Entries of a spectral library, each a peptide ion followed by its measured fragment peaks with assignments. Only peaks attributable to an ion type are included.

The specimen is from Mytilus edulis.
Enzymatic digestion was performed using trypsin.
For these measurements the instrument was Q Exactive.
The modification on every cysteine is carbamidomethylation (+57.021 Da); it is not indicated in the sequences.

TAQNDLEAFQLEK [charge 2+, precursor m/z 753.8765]
120.080,100 [imm. F]
129.102,91 [y1-H2O]
130.086,13 [y1-NH3]
145.097,69 [a2]
147.112,54 [y1]
173.091,43 [b2]
258.143,17 [y2-H2O]
301.149,13 [b3]
347.170,11 [internal AFQ]
358.135,9 [internal QND]
389.237,38 [y3]
500.264,31 [y4-NH3]
517.297,16 [y4]
658.823,10 [y11-H2O^2]
664.362,34 [y5]
718.373,12 [y6-NH3]
735.405,84 [y6]
846.426,10 [y7-H2O]
847.411,15 [y7-NH3]
864.441,68 [y7]
1092.554,32 [y9]
1214.562,67 [b11-NH3]
1215.566,100 [b11-NH3 M+1]
Match confidence: confident, 99%

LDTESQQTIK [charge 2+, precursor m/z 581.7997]
84.045,55 [imm. E-H2O]
84.081,63 [imm. K-NH3]
86.096,100 [imm. L/I]
101.071,13 [imm. Q]
101.107,3 [imm. K]
102.055,36 [imm. E]
129.102,96 [y1-H2O]
130.086,31 [y1-NH3]
147.112,53 [y1]
201.123,28 [a2]
229.117,26 [b2]
260.197,3 [y2]
361.241,10 [y3]
445.206,4 [internal SQQT]
471.294,4 [y4-H2O]
489.299,9 [y4]
572.794,4 [parent-H2O^2]
600.329,4 [y5-NH3]
617.357,4 [y5]
704.393,39 [y6]
815.419,4 [y7-H2O]
833.440,19 [y7]
934.478,31 [y8]
1031.494,4 [y9-H2O]
1049.510,24 [y9]
Match confidence: confident, 99%